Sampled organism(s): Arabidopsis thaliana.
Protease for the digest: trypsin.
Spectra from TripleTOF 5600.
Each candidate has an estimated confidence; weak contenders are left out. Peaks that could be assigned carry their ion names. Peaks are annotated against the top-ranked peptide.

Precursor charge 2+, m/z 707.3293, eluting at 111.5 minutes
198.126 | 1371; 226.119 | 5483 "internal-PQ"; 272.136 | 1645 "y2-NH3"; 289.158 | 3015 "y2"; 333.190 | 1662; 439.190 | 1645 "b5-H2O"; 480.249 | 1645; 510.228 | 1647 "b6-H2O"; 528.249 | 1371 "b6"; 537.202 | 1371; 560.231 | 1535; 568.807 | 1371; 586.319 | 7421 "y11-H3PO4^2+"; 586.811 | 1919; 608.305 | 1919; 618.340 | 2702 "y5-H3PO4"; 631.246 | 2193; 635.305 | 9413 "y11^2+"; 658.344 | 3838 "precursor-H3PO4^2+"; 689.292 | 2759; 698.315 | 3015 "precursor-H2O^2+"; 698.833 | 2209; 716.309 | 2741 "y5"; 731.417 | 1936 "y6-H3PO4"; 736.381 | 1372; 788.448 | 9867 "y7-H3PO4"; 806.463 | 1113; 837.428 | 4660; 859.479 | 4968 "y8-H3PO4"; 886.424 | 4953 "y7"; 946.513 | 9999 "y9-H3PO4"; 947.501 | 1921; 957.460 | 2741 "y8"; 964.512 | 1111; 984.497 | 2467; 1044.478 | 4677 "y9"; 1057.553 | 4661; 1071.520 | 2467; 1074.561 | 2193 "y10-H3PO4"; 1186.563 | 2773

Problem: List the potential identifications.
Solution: GSPQSAGLS[+79.9663]FLNR
Confidence: high, 99%

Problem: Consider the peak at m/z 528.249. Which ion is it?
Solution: Assignment for m/z 528.249: b6, i.e. the first 6 residues (GSPQSA), charge 1+.

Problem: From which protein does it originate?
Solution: Myosin-17 (XI-K, F4K5J1), residues 1226 to 1238; it is shared, with other genes numbering 3.

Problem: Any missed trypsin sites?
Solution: There are none.

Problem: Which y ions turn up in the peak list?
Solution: y2, y5, y7, y8, y9 and y11.